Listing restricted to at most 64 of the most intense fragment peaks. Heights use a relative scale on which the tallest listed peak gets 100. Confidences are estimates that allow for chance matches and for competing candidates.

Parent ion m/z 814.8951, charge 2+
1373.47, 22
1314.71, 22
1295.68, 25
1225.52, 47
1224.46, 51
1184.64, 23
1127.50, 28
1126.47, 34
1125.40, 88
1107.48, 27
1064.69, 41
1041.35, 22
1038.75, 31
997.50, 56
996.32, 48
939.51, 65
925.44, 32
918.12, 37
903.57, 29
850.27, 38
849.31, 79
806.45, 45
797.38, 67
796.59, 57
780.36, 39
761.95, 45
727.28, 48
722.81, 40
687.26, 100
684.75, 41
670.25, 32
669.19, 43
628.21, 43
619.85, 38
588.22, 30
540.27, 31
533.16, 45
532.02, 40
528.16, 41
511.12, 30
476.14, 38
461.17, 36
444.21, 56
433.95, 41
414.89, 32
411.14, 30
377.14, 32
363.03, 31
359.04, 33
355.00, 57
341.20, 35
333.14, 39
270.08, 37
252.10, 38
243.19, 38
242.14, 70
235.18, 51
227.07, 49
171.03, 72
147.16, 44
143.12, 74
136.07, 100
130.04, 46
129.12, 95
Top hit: GIAYVEFSTEAEANK (very strong)
Monoisotopic mass: 1627.7730 Da; Mass error: +1.6 ppm; Bond coverage: 8 of 14; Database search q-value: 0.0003; Measured neutral mass: 1627.776 Da
Ions assigned: [(136.07, "Imm-Y"), (143.12, "a2"), (147.16, "y1"), (171.03, "b2"), (242.14, "b3"), (461.17, "y4"), (780.36, "b7"), (849.31, "y8"), (850.27, "y8 13C"), (996.32, "y9"), (1107.48, "y10-H2O"), (1125.40, "y10"), (1126.47, "y10 13C"), (1224.46, "y11"), (1225.52, "y11 13C")]

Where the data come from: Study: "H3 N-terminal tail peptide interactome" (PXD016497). The sample comes from Xenopus laevis. Sample details: material: egg extract; extract: biotinylated H3.3 N-terminal tail peptide pull-down, streptavidin beads. Protease for the digest: trypsin. Which instrument and fragmentation? Orbitrap Fusion and HCD. Fragment m/z values are accurate only to about 0.5.